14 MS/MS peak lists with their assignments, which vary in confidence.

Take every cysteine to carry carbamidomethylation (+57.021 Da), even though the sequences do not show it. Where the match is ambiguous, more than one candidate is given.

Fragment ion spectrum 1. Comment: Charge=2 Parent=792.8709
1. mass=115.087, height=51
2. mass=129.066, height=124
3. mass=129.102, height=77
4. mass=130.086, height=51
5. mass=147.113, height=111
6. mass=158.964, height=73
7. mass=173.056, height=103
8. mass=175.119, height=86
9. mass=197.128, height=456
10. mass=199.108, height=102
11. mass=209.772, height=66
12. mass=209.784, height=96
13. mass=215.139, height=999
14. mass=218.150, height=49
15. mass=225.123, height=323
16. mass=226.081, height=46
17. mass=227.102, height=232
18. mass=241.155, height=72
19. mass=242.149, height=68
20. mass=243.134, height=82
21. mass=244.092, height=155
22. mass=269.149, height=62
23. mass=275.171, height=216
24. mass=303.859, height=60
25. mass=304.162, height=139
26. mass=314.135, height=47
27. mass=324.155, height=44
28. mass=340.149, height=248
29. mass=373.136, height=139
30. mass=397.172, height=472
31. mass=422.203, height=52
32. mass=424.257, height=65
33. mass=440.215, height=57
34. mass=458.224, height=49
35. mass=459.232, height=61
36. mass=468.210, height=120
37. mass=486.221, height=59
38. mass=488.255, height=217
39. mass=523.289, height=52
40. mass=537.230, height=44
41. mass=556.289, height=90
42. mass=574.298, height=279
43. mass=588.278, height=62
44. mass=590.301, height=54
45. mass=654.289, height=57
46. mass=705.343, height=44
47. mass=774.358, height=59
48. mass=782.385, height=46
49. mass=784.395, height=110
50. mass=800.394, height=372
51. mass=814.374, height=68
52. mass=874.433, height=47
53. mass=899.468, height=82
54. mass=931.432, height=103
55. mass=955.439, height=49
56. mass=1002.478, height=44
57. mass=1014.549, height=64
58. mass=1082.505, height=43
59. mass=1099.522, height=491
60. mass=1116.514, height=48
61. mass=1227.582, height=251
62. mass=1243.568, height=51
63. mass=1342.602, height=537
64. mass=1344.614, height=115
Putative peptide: EIDGAWEPEPWGAK
Assignment confidence: 75%
Peaks accounted for: 147.113 y1, 218.150 y2, 275.171 y3, 784.395 y7, 1099.522 y9, 1227.582 y11, 1342.602 y12, 243.134 b2, 486.221 b5, 129.102 y1-H2O, 130.086 y1-NH3, 1082.505 y9-NH3, 225.123 b2-H2O, 340.149 b3-H2O, 397.172 b4-H2O, 468.210 b5-H2O, 654.289 b6-H2O, 215.139 a2, 458.224 a5, 129.066 int(GA), 173.056 int(DG), 199.108 int(EP-CO), 227.102 int(EP), 244.092 int(DGA), 324.155 int(PEP)

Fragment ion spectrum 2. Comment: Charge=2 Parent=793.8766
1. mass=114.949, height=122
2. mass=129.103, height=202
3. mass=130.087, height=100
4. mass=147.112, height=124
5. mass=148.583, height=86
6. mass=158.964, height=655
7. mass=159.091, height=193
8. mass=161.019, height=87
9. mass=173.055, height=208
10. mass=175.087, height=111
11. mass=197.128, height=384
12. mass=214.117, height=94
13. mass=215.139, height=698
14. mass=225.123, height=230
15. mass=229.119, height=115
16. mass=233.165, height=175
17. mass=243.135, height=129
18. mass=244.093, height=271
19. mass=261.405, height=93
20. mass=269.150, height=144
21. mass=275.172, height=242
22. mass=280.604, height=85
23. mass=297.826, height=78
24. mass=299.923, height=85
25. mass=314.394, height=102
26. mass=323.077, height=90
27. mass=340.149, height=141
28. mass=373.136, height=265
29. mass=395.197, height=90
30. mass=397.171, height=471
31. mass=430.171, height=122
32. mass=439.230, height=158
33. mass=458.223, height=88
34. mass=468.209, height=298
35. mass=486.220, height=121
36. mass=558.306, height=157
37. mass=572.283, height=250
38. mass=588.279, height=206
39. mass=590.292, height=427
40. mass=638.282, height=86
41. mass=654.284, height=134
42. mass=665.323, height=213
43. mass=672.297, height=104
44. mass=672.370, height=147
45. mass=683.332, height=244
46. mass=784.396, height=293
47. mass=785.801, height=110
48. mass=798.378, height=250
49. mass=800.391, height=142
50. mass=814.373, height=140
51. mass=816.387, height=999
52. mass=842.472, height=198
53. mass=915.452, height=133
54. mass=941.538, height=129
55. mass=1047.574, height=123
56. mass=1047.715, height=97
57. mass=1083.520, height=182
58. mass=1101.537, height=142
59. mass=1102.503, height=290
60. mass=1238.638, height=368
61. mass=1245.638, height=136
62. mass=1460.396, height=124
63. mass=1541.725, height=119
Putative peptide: EIDGAWVPEPW(+31.99)GAK
Assignment confidence: 85%
Elemental formula: C73H103N17O23
Theoretical neutral mass: 1585.7413 Da
Mass error: -1.7 ppm
Explained intensity: 52%
Protein's organism: Nitrososphaera viennensis
Peaks accounted for: 147.112 y1, 275.172 y3, 590.292 y5, 816.387 y7, 915.452 y8, 1101.537 y9, 243.135 b2, 486.220 b5, 672.297 b6, 129.103 y1-H2O, 130.087 y1-NH3, 798.378 y7-H2O, 1083.520 y9-H2O, 225.123 b2-H2O, 340.149 b3-H2O, 397.171 b4-H2O, 468.209 b5-H2O, 654.284 b6-H2O, 215.139 a2, 458.223 a5, 173.055 int(DG), 197.128 int(VP), 229.119 int(ID), 244.093 int(DGA), 430.171 int(DGAW), 159.091 imm. W

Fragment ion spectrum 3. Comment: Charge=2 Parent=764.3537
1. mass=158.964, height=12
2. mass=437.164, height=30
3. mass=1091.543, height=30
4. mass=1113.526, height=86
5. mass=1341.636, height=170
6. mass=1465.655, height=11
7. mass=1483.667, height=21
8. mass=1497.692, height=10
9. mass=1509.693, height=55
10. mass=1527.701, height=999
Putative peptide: ADLDKPATGSSSGGSR, carrying a sodium ion in place of a proton (+21.982 Da) at an undetermined site
Assignment confidence: 40%
Peaks accounted for: 1091.543 y12, 1341.636 y14, 437.164 b4, 1527.701 precursor

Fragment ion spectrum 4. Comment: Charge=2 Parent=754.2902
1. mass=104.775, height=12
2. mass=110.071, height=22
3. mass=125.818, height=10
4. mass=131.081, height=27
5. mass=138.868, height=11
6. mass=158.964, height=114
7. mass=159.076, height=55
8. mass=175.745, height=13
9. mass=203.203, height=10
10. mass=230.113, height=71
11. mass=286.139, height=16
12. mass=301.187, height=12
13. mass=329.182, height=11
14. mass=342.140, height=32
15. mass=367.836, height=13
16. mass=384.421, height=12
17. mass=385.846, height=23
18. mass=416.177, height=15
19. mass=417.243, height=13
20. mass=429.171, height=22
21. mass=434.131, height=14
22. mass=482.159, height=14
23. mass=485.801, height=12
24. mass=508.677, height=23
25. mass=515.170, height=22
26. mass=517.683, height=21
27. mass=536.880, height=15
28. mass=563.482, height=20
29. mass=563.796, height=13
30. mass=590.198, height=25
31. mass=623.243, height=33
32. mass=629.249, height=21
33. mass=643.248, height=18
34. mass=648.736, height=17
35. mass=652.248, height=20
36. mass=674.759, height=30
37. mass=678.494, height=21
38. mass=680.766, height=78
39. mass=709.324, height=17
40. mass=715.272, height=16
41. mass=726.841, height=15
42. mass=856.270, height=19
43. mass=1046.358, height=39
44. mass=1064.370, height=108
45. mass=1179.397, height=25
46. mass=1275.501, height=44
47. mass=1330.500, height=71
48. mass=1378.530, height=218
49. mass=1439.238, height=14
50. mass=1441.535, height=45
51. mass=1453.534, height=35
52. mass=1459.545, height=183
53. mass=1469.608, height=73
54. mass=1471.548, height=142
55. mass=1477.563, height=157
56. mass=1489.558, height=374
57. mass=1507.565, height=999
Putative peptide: no peptide assigned

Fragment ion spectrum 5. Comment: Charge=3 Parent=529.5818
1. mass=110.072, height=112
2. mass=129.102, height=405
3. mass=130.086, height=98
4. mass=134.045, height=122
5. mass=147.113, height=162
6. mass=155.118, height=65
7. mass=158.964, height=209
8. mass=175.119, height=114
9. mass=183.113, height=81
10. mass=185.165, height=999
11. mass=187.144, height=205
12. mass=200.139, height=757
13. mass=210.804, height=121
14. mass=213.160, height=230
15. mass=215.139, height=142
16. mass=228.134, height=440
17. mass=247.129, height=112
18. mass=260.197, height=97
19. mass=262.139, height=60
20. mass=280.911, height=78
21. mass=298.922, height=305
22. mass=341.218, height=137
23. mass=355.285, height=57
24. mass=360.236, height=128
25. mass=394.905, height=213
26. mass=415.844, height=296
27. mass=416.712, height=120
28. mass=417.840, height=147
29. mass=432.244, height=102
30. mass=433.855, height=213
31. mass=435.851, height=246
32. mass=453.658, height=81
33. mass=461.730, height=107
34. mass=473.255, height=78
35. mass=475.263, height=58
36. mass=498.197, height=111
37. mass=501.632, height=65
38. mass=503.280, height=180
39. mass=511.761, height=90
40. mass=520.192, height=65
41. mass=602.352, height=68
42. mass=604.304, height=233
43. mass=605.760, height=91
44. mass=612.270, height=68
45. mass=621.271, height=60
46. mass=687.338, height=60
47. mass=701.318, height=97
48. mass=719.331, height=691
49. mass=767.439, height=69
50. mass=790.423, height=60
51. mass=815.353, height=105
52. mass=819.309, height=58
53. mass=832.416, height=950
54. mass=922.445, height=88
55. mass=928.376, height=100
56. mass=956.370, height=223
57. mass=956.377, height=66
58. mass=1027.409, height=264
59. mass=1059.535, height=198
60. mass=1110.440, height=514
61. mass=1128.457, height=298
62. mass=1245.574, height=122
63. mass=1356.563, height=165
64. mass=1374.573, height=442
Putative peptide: LVDSDNKSGDHATLD
Assignment confidence: 45%
Peaks accounted for: 134.045 y1, 247.129 y2, 815.353 y8, 1374.573 y13, 213.160 b2, 621.271 y12-H2O^2, 1356.563 y13-H2O, 185.165 a2, 110.072 imm. H

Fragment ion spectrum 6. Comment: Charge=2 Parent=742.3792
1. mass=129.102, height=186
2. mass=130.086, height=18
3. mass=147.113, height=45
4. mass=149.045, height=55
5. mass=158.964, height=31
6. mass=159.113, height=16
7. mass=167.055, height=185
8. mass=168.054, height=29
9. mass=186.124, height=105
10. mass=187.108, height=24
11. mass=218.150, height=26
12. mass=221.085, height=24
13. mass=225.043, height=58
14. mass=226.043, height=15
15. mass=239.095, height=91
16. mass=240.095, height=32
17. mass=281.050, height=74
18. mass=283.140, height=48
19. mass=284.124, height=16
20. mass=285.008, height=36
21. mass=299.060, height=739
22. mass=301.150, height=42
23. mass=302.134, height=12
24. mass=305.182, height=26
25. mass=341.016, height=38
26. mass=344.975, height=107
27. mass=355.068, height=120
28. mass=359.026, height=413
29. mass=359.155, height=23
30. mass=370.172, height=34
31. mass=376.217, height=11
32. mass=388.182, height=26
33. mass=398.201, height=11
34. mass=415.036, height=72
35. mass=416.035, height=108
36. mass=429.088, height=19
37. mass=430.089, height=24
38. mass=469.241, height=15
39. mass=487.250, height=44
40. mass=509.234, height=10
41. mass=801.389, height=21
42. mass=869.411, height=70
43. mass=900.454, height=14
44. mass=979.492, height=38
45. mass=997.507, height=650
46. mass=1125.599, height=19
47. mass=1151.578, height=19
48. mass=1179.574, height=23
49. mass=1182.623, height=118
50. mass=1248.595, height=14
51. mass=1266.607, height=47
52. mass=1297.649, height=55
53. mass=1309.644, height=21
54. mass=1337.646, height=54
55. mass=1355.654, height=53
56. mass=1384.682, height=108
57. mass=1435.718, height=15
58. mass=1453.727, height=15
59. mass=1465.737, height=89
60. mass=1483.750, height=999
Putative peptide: unidentified

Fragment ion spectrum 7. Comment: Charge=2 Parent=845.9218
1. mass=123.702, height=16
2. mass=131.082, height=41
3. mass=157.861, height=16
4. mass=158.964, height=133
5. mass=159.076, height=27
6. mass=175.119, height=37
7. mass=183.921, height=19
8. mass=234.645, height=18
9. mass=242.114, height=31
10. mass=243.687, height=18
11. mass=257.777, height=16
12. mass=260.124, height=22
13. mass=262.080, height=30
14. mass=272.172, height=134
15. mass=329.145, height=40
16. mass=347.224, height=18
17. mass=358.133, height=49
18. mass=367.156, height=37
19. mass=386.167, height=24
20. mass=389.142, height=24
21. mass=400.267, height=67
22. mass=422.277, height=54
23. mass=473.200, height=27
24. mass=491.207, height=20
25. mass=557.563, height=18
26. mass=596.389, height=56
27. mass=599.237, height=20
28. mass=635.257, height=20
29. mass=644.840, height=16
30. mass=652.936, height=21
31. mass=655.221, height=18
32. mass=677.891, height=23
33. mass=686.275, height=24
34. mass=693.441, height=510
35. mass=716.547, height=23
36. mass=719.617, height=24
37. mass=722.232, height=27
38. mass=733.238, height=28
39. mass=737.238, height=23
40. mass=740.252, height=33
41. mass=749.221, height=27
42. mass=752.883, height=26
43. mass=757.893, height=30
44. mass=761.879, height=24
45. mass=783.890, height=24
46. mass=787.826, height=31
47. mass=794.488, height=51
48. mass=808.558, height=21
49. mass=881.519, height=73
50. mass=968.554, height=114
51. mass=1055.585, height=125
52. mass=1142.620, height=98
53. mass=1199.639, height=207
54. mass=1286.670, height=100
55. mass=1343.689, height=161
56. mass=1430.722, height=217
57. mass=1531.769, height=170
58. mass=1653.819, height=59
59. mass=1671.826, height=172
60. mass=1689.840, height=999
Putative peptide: SATSGSGSSSSTPPVKPR with an M+1 precursor
Assignment confidence: 99%
Elemental formula: C68H116N22O28
Theoretical neutral mass: 1688.8329 Da
Explained intensity: 76%
Protein's organism: Nitrososphaera viennensis
Peaks accounted for: 175.119 y1, 272.172 y2, 400.267 y3, 596.389 y5, 693.441 y6, 794.488 y7, 881.519 y8, 968.554 y9, 1055.585 y10, 1142.620 y11, 1199.639 y12, 1286.670 y13, 1343.689 y14, 1430.722 y15, 1531.769 y16, 159.076 b2, 260.124 b3, 491.207 b6, 635.257 b8, 242.114 b3-H2O, 329.145 b4-H2O, 386.167 b5-H2O, 473.200 b6-H2O, 131.082 a2, 1689.840 precursor, 422.277 int(PPVK)

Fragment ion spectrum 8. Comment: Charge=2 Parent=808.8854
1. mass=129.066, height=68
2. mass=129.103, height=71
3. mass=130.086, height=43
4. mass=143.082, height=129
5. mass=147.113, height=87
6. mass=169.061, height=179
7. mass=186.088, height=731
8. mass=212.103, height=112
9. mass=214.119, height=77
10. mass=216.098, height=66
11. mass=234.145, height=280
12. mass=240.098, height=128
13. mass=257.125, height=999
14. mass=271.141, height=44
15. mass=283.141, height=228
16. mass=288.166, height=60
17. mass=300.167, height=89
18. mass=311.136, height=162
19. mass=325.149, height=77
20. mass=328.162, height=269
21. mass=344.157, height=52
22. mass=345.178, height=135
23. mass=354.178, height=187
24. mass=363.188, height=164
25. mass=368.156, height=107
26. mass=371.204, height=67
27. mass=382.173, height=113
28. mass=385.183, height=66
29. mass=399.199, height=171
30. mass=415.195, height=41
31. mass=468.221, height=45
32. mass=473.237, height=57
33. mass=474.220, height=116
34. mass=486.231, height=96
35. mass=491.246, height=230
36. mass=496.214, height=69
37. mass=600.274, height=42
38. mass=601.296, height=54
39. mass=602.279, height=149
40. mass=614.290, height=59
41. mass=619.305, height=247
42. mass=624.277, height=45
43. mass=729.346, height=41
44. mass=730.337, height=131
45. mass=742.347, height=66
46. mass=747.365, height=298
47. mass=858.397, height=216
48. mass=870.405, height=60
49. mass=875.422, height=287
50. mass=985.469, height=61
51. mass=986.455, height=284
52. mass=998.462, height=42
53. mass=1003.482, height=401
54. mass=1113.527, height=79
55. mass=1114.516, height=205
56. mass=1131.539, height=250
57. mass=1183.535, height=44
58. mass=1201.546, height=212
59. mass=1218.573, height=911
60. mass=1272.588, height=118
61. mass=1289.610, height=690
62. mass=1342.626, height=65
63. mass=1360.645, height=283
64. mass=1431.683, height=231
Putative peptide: GQAAASQQQQQQESK
Assignment confidence: 99%
Elemental formula: C63H105N23O27
Theoretical neutral mass: 1615.7550 Da
Mass error: +0.8 ppm
Explained intensity: 90%
Protein's organism: Nitrososphaera viennensis
Peaks accounted for: 147.113 y1, 234.145 y2, 363.188 y3, 491.246 y4, 619.305 y5, 747.365 y6, 875.422 y7, 1003.482 y8, 1131.539 y9, 1218.573 y10, 1289.610 y11, 1360.645 y12, 1431.683 y13, 186.088 b2, 257.125 b3, 328.162 b4, 399.199 b5, 486.231 b6, 614.290 b7, 742.347 b8, 870.405 b9, 998.462 b10, 129.103 y1-H2O, 130.086 y1-NH3, 345.178 y3-H2O, 473.237 y4-H2O, 474.220 y4-NH3, 601.296 y5-H2O, 602.279 y5-NH3, 730.337 y6-NH3, 858.397 y7-NH3, 985.469 y8-H2O, 986.455 y8-NH3, 1113.527 y9-H2O, 1114.516 y9-NH3, 1201.546 y10-NH3, 1272.588 y11-NH3, 1342.626 y12-H2O, 169.061 b2-NH3, 240.098 b3-NH3, 311.136 b4-NH3, 382.173 b5-NH3, 468.221 b6-H2O, 300.167 a4, 371.204 a5, 143.082 int(AA), 214.119 int(AAA), 216.098 int(SQ), 271.141 int(QAA), 344.157 int(SQQ), 385.183 int(QQQ), 415.195 int(ASQQ)

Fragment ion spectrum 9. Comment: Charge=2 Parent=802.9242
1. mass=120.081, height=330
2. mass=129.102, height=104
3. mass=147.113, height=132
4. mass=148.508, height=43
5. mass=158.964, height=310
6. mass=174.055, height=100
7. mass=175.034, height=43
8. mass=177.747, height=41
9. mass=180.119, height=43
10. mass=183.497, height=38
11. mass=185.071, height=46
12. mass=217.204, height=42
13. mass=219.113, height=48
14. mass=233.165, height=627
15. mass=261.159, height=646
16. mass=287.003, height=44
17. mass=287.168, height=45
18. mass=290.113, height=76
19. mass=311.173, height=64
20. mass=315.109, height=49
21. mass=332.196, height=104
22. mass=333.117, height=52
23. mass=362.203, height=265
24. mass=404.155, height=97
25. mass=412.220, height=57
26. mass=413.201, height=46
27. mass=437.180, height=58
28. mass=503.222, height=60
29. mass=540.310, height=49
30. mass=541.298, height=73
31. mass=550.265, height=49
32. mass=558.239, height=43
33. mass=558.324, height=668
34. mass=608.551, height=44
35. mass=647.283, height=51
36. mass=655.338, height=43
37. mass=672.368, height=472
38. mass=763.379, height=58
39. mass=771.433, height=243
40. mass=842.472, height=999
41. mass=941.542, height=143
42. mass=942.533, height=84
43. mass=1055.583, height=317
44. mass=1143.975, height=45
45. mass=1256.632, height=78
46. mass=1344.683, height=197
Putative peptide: LFAW(+31.99)NVAVNPVTNK
Assignment confidence: 90%
Elemental formula: C74H113N19O21
Theoretical neutral mass: 1603.8358 Da
Mass error: -1.2 ppm
Explained intensity: 85%
Protein's organism: Nitrososphaera viennensis
Peaks accounted for: 147.113 y1, 362.203 y3, 558.324 y5, 672.368 y6, 771.433 y7, 842.472 y8, 941.542 y9, 1055.583 y10, 261.159 b2, 332.196 b3, 550.265 b4, 763.379 b6, 1344.683 b12, 129.102 y1-H2O, 540.310 y5-H2O, 541.298 y5-NH3, 655.338 y6-NH3, 1256.632 y11-NH3, 647.283 b5-NH3, 233.165 a2, 219.113 int(FA), 290.113 int(AW(+31.99)), 311.173 int(VNP), 333.117 int(W(+31.99)N), 404.155 int(AW(+31.99)N), 412.220 int(NPVT), 437.180 int(FAW(+31.99)), 503.222 int(AW(+31.99)NV), 120.081 imm. F

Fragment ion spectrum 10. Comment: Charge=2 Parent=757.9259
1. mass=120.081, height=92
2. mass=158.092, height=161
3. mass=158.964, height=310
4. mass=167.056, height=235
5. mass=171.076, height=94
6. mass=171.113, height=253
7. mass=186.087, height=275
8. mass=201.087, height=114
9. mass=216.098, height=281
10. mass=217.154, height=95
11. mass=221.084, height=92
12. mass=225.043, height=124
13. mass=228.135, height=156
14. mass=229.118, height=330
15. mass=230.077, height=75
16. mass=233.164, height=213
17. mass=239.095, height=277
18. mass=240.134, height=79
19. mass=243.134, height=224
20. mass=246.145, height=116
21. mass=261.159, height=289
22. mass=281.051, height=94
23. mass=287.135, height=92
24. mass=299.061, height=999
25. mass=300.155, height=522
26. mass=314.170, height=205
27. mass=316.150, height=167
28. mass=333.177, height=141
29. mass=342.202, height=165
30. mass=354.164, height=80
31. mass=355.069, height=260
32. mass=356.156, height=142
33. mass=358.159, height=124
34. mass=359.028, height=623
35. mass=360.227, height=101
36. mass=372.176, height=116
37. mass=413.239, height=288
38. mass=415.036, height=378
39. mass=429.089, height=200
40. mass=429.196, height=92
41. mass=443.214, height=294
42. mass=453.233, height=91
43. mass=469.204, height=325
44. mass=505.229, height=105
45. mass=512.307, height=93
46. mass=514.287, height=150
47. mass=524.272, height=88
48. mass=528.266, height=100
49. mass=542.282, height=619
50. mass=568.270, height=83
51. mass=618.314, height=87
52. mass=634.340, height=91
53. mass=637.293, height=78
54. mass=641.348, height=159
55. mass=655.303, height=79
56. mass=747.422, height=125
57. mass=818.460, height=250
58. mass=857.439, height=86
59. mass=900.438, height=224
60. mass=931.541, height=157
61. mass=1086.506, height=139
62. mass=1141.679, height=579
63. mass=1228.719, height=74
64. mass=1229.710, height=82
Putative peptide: NATSPLLALSEVTAK
Assignment confidence: 99%
Elemental formula: C66H115N17O23
Theoretical neutral mass: 1513.8352 Da
Mass error: +1.4 ppm
Explained intensity: 15%
Protein's organism: Nitrososphaera viennensis
Peaks accounted for: 634.340 y6, 747.422 y7, 818.460 y8, 931.541 y9, 1141.679 y11, 1228.719 y12, 186.087 b2, 287.135 b3, 356.156 b4-H2O, 158.092 a2

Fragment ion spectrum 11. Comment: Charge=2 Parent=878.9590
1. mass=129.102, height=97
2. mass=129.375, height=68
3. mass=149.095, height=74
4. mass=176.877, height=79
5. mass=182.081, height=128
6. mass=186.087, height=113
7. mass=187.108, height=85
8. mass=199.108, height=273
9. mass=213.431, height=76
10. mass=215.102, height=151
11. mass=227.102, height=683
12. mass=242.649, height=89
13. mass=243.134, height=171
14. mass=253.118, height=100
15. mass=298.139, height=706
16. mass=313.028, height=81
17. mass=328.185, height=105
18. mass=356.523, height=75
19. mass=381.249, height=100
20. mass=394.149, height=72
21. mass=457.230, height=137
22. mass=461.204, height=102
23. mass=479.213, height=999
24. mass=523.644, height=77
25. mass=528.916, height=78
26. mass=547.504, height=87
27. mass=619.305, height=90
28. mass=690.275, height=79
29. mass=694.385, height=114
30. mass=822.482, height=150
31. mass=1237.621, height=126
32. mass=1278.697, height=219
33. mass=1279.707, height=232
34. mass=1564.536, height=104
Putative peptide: DVLEKPAIVAGGGAPEAY
Assignment confidence: 90%
Elemental formula: C79H125N19O26
Theoretical neutral mass: 1755.9043 Da
Mass error: -0.5 ppm
Explained intensity: 54%
Peaks accounted for: 182.081 y1, 253.118 y2, 479.213 y4, 215.102 b2, 328.185 b3, 457.230 b4, 1278.697 b14, 461.204 y4-H2O, 187.108 a2, 186.087 int(AGG), 298.139 int(APE), 381.249 int(PAIV), 1279.707 b14+i

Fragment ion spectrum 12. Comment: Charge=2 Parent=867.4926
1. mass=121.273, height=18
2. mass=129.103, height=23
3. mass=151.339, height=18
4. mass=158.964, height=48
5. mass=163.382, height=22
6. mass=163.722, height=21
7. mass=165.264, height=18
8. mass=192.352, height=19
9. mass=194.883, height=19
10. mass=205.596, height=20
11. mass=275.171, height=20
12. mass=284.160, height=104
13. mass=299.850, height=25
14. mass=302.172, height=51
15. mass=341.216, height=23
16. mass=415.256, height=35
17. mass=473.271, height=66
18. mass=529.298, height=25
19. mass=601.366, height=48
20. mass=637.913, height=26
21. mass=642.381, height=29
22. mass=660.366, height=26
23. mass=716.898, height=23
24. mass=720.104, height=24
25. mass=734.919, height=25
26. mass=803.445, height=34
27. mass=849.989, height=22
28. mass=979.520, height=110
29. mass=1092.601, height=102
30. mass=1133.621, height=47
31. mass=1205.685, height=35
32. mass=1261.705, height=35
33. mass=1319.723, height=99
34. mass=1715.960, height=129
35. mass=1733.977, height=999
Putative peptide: STLLNIIGALDKPTAGK with a sodium ion in place of a proton (+21.982 Da); the site is not settled
Assignment confidence: 90%
Protein's organism: Nitrososphaera viennensis
Peaks accounted for: 275.171 y3, 473.271 y5, 601.366 y6, 979.520 y10, 1092.601 y11, 1205.685 y12, 1319.723 y13, 660.366 y13^2, 302.172 b3, 415.256 b4, 529.298 b5, 642.381 b6, 1133.621 b11, 1261.705 b12, 129.103 y1-H2O, 284.160 b3-H2O, 1733.977 precursor, 341.216 int(LLN)

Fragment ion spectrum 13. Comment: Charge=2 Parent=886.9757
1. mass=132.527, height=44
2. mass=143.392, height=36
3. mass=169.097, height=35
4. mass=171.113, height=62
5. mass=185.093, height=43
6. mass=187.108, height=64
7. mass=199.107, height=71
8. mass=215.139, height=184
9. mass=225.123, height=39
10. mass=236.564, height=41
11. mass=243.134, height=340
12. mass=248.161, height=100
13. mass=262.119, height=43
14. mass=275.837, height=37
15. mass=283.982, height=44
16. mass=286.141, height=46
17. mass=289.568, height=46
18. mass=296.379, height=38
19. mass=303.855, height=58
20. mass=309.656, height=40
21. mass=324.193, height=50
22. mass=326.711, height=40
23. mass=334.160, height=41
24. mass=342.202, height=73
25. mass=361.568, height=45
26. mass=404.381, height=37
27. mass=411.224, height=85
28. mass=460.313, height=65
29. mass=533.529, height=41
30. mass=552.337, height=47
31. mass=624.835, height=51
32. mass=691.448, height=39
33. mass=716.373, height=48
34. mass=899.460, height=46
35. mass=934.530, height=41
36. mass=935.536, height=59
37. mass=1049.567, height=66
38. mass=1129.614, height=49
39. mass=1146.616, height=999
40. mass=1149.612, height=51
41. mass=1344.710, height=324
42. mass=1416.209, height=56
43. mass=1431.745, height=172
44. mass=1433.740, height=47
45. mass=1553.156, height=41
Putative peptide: ELVSPTPN(+0.98)NFNVLVTK
Assignment confidence: 70%
Runners-up: ELVSPTPNN(+0.98)FNVLVTK (15%); ELVSPTPNNFN(+0.98)VLVTK (15%)
Too few site-determining ions to place the modification firmly.
Protein's organism: Nitrososphaera viennensis
Peaks accounted for under the best match: 248.161 y2, 460.313 y4, 934.530 y8, 1049.567 y9, 1146.616 y10, 1344.710 y12, 1431.745 y13, 716.373 y13^2, 243.134 b2, 342.202 b3, 225.123 b2-H2O, 324.193 b3-H2O, 411.224 b4-H2O, 215.139 a2, 169.097 int(VS-H2O), 171.113 int(PT-CO), 185.093 int(SP), 187.108 int(VS), 199.107 int(PT), 262.119 int(NF), 286.141 int(SPT)

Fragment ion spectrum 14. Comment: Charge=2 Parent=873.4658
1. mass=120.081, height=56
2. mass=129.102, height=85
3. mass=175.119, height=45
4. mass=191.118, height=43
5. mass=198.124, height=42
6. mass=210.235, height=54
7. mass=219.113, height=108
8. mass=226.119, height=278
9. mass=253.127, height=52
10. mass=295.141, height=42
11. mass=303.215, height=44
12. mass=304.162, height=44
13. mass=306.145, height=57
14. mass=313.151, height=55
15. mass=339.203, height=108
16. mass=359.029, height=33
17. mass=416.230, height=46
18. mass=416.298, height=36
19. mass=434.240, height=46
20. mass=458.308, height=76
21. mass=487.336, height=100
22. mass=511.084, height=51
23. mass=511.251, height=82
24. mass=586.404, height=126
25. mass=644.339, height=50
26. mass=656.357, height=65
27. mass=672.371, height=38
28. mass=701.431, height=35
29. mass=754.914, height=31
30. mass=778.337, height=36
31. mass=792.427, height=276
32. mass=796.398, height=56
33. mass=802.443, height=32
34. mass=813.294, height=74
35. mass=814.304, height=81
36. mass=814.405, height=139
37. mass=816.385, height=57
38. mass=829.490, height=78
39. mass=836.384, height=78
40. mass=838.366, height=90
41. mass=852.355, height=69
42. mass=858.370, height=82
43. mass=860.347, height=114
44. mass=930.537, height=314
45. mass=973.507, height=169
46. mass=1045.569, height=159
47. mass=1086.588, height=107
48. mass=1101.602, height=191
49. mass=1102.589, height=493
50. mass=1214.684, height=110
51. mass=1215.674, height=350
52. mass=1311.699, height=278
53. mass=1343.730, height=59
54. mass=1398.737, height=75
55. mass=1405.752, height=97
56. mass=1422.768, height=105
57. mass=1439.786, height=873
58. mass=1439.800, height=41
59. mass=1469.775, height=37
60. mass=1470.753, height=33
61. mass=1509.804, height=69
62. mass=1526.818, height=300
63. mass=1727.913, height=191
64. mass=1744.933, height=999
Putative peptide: FASPQLGN(+0.98)TQDVALRK
Assignment confidence: 99%
Elemental formula: C76H124N22O25
Theoretical neutral mass: 1744.9108 Da
Mass error: +3.6 ppm
Explained intensity: 33%
Protein's organism: Nitrososphaera viennensis
Peaks accounted for: 303.215 y2, 416.298 y3, 487.336 y4, 586.404 y5, 701.431 y6, 829.490 y7, 930.537 y8, 1045.569 y9, 1102.589 y10, 1215.674 y11, 1343.730 y12, 672.371 y12^2, 219.113 b2, 306.145 b3, 644.339 b6, 816.385 b8, 129.102 y1-H2O, 1422.768 y13-H2O, 1509.804 y14-H2O, 191.118 a2, 295.141 int(SPQ-H2O), 313.151 int(SPQ), 339.203 int(PQL), 511.251 int(PQLGN(+0.98)), 120.081 imm. F

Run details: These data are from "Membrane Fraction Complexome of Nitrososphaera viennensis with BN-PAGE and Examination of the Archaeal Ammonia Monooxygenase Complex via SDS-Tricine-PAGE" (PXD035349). Origin (species): Nitrososphaera viennensis EN76. The study characterises the membrane protein complexes of the ammonia-oxidizing archaeon Nitrososphaera viennensis to determine the subunit composition of the ammonia monooxygenase (AMO) complex. Membrane proteins from bioreactor-grown cells were separated by blue native PAGE, and gel bands were analysed by proteomics. The main AMO band was further resolved by SDS-Tricine-PAGE, and an AmoC band was digested with trypsin, chymotrypsin or GluC to distinguish AmoC homologs. Membrane fractions were isolated by ultracentrifugation, solubilised with DDM and separated by 3-12% BN-PAGE or 15% SDS-Tricine-PAGE. Gel bands were reduced, alkylated and digested with trypsin, chymotrypsin or GluC, then desalted on C18 StageTips. Analysis by nanoLC-MS/MS on a Q Exactive HF-X with HCD. Proteins were digested with trypsin. Fragment m/z values are singly charged equivalents where a charge could be assigned, and as recorded otherwise.